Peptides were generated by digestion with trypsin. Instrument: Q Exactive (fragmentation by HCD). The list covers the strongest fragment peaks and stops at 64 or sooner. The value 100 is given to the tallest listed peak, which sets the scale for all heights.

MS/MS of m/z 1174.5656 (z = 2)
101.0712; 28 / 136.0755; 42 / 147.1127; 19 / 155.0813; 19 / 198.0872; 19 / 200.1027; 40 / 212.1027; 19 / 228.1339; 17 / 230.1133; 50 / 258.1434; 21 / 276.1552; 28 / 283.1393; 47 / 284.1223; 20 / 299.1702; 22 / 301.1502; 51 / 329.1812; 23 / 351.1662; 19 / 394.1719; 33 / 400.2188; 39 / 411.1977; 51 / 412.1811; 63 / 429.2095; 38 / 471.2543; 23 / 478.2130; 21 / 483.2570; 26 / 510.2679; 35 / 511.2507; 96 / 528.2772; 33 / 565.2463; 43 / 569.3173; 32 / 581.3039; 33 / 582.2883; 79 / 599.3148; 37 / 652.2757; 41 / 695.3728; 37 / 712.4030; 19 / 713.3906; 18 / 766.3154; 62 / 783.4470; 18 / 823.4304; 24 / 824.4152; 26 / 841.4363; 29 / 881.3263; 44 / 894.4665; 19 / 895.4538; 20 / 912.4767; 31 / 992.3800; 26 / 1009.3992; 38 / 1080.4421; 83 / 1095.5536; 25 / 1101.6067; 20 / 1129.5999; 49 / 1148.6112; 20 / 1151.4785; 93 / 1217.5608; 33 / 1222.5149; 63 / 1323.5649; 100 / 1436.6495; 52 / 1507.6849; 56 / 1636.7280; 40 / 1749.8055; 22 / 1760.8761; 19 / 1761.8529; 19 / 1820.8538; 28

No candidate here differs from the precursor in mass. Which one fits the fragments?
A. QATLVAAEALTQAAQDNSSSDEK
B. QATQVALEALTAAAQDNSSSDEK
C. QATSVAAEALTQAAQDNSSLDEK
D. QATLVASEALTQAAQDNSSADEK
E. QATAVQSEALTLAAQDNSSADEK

Answer: B

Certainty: 99%
What each peak is:
101.0712: a1
147.1127: y1
200.1027: b2
212.1027: internal-TQ-H2O
228.1339: internal-QV
230.1133: internal-TQ
258.1434: y2-H2O
276.1552: y2
283.1393: b3-H2O
284.1223: b3-NH3
299.1702: internal-QVA
301.1502: b3
329.1812: internal-TQV
400.2188: internal-ATQV
411.1977: b4-H2O
412.1811: b4-NH3
429.2095: b4
478.2130: y4
510.2679: b5-H2O
511.2507: b5-NH3
528.2772: b5
565.2463: y5
581.3039: b6-H2O
582.2883: b6-NH3
599.3148: b6
652.2757: y6
695.3728: b7-NH3
712.4030: b7
766.3154: y7
823.4304: b8-H2O
824.4152: b8-NH3
841.4363: b8
894.4665: b9-H2O
895.4538: b9-NH3
912.4767: b9
992.3800: y9-NH3
1009.3992: y9
1080.4421: y10
1151.4785: y11
1222.5149: y12
1323.5649: y13
1436.6495: y14
1507.6849: y15
1636.7280: y16
1749.8055: y17
1820.8538: y18